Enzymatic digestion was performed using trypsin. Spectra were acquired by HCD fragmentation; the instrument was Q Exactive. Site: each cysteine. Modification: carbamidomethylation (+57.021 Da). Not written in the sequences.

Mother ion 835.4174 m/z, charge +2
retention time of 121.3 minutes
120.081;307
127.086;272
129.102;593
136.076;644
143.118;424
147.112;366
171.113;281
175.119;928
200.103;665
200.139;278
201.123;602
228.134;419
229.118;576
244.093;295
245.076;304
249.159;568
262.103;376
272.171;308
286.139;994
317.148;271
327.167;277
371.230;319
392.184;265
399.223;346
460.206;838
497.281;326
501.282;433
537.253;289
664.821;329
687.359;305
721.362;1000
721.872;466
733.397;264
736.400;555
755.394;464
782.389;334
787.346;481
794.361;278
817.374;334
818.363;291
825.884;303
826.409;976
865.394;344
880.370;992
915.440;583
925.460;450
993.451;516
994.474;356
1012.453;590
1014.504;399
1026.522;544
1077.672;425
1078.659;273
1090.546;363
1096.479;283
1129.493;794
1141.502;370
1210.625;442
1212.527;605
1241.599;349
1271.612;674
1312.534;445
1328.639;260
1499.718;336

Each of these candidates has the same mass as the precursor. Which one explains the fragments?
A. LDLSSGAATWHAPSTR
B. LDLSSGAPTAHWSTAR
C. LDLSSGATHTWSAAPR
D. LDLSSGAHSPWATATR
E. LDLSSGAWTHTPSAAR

C fits best. Tally of matched b and y ions: 7 for A, 7 for B, 11 for C, 7 for D and 8 for E.

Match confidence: near certain, 99%
Assigned peaks: 721.362: y14++, 826.409: precursor-H2O++, 175.119: y1+, 201.123: a2+, 229.118: b2+, 1026.522: y9+, 925.460: y8+, 501.282: y5+, 1241.599: y12+, 664.821: y13++, 272.171: y2+, 687.359: y6+, 327.167: SAAP internal, 317.148: SGAT internal, 1328.639: y13+